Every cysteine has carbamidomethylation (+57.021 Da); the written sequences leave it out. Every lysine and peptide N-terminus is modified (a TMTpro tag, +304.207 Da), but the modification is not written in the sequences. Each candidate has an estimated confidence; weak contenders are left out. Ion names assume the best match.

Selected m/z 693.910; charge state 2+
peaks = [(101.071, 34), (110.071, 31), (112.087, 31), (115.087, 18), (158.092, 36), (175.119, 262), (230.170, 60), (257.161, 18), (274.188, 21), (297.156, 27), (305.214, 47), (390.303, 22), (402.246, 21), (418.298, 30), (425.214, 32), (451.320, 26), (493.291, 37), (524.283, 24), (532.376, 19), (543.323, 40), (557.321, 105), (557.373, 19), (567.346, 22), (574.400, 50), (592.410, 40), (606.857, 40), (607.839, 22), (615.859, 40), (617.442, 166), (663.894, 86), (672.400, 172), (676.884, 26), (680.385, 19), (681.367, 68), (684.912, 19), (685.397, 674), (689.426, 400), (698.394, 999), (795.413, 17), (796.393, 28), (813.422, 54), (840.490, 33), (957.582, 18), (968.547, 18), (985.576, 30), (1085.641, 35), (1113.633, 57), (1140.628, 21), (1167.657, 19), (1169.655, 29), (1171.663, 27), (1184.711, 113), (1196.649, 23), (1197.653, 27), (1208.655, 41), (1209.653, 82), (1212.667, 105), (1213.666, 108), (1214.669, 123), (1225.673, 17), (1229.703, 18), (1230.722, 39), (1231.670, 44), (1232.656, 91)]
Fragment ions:
* 175.119 = y1 +R
* 274.188 = y2 +V
* 402.246 = y3 +Q
* 698.394 = y6 +PAQ
* 813.422 = y7 +D
* 418.298 = b1 +L
* 574.400 = b2 +R
* 689.426 = b3 +D
* 985.576 = b6 +PAQ
* 493.291 = b6(2+)
* 1113.633 = b7 +Q
* 557.321 = b7(2+)
* 606.857 = b8(2+) +V
* 158.092 = y1-NH3
* 257.161 = y2-NH3
* 681.367 = y6-NH3
* 795.413 = y7-H2O
* 796.393 = y7-NH3
* 557.373 = b2-NH3
* 672.400 = b3-NH3
* 840.490 = b5-NH3
* 968.547 = b6-NH3
* 390.303 = a1
* 957.582 = a6
* 1085.641 = a7
* 684.912 = p-H2O(2+)
* 685.397 = p-NH3(2+)
* 297.156 = int. PAQ
* 425.214 = int. PAQQ
* 524.283 = int. PAQQV
* 101.071 = immonium Q
* 112.087 = immonium R-NH3
* 305.214 = whole tag
Candidate: LRDPAQQVR
Estimated probability: 99%
Elemental formula: C53[13C]7H104N18[15N]2O17
Explained intensity: 69%
Cleavages seen: 6 of 8
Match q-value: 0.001

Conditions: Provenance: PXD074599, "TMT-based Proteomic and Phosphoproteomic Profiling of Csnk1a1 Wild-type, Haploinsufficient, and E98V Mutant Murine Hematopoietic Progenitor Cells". This one is from Mus musculus. Recorded for this sample: material: hematopoietic progenitor cells; extract: total proteome; mixed genotypes: Csnk1a1 wild type, heterozygous floxed, haploinsufficient, E98V mutant; fraction: 28. Proteins were cut into peptides with trypsin. Acquisition details: instrument Orbitrap Exploris 480, fragmentation HCD.